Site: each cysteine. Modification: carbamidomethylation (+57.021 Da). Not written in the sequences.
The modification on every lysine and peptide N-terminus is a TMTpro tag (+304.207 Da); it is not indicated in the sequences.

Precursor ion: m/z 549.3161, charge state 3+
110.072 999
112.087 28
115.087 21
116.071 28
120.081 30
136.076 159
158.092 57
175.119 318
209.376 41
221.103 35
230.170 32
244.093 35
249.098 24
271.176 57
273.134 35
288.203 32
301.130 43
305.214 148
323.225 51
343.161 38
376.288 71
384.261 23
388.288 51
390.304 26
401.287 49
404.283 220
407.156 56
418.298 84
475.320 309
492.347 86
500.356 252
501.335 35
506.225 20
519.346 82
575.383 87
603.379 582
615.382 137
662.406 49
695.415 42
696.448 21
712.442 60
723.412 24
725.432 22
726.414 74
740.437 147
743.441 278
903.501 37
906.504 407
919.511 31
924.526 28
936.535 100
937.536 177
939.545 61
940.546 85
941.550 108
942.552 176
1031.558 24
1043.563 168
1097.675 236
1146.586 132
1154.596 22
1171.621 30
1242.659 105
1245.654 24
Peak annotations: imm H (110.072) | b3+ (603.379) | y7+ (906.504) | y1+ (175.119) | b2+ (475.320) | y6+ (743.441) | y4+ (500.356) | b1+ (404.283) | y8+ (1043.563) | imm Y (136.076) | cleaved tag (305.214) | b4+ (740.437) | y5+ (615.382) | b7+ (1146.586) | y10+ (1242.659) | a3+ (575.383) | y6-NH3+ (726.414) | a1+ (376.288) | a4+ (712.442) | y2-NH3+ (271.176) | y1-NH3+ (158.092) | YQD internal (407.156) | y3+ (401.287) | HY internal (301.130) | QDV internal (343.161) | b5+ (903.501) | QD internal (244.093) | HY-CO internal (273.134) | y2+ (288.203) | y9+ (1171.621) | imm R-NH3 (112.087) | b6+ (1031.558) | b4-NH3+ (723.412) | b8+ (1245.654) | y3-NH3+ (384.261) | y6-H2O+ (725.432) | y9-NH3+ (1154.596) | YQDV internal (506.225)
Possible sequences: {"VAQHYQDVLLR": 0.99}
Mods: only the fixed ones
Monoisotopic mass: 1644.9272 Da
Error: -0.5 ppm
Cleavages seen: 10 of 10
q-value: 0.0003
Source protein: Ras GTPase-activating-like protein IQGAP1 isoform X1 (IQGAP1, A0A9F2WI77)
Protein positions: 524-534
Organism: Python bivittatus
Precursor neutral mass: 1644.926 Da
Order not fixed by the main ion series: none

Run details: The sample was sourced from Python bivittatus. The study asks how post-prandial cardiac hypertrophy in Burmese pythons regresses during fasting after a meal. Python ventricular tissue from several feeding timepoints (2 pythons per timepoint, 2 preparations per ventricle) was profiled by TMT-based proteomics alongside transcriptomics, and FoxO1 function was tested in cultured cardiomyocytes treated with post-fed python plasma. The sample: material: heart ventricle tissue; mixed: pooled feeding timepoints (TMT multiplex). Enzymatic digestion was performed using trypsin. Spectra were acquired on Q Exactive HF-X. Note that fragments of known charge are reported as if singly charged.